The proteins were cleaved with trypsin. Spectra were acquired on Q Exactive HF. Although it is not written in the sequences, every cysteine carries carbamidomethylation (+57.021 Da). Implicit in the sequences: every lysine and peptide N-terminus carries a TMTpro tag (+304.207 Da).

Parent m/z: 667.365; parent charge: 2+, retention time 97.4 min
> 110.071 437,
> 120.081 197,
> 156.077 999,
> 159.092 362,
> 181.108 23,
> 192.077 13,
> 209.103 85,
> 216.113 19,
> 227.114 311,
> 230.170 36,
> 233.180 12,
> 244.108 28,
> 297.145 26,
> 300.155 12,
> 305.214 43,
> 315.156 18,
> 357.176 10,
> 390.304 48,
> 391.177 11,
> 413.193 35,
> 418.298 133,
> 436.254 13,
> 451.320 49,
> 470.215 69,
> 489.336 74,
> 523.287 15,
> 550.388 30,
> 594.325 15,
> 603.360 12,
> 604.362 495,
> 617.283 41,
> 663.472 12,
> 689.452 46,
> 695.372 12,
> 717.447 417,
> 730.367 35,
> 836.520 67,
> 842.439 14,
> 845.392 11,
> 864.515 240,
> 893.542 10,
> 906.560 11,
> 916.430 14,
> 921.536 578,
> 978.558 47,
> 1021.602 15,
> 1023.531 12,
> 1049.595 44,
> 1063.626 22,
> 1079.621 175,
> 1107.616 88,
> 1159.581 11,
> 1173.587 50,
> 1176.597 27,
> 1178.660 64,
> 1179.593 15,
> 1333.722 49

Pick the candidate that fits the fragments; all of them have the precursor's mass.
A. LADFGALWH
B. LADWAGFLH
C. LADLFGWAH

Best fit: C

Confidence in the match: 99%
Interpreted peaks:
* 110.07 = imm. H
* 120.08 = imm. F
* 156.08 = y1
* 159.09 = imm. W
* 209.10 = y2-H2O
* 216.11 = GW-CO internal
* 227.11 = y2
* 244.11 = GW internal
* 300.16 = ADL internal
* 305.21 = intact tag
* 390.30 = a1
* 391.18 = FGW internal
* 413.19 = y3
* 418.30 = b1
* 470.22 = y4
* 489.34 = b2
* 604.36 = b3
* 617.28 = y5
* 689.45 = a4
* 717.45 = b4
* 730.37 = y6
* 836.52 = a5
* 845.39 = y7
* 864.52 = b5
* 893.54 = a6
* 916.43 = y8
* 921.54 = b6
* 1079.62 = a7
* 1107.62 = b7
* 1178.66 = b8
* 1333.72 = precursor